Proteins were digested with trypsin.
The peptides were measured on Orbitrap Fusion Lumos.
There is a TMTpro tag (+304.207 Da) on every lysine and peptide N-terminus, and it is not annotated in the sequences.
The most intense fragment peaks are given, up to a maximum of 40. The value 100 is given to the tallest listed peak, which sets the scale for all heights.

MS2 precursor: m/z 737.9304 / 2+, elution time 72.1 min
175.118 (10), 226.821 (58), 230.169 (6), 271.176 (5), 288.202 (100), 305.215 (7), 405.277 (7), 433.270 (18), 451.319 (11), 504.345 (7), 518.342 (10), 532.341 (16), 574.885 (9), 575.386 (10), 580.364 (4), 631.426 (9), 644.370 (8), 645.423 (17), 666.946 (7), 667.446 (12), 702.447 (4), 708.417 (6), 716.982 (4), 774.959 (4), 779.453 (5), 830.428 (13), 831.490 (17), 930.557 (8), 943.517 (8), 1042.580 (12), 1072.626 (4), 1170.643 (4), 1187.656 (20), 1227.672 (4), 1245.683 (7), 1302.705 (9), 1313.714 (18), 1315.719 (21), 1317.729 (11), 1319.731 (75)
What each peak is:
175.118 → y1 +R
288.202 → y2 +L
644.370 → y6
830.428 → y8 +GQ[Deamidated]
943.517 → y9 +I
1042.580 → y10 +V
433.270 → b1 +Q
532.341 → b2 +V
645.423 → b3 +I
702.447 → b4 +G
831.490 → b5 +Q[Deamidated]
930.557 → b6 +V
1072.626 → b8 +AA
1187.656 → b9 +D
271.176 → y2-NH3
405.277 → a1
504.345 → a2
305.215 → whole tag
Peptide: QVIGQ[Deamidated]VAADLR, 99%
Elemental formula: C58[13C]7H112N16[15N]2O20 | Monoisotopic mass: 1473.8476 Da | Matched intensity: 48% | Residues whose order the peaks leave open: none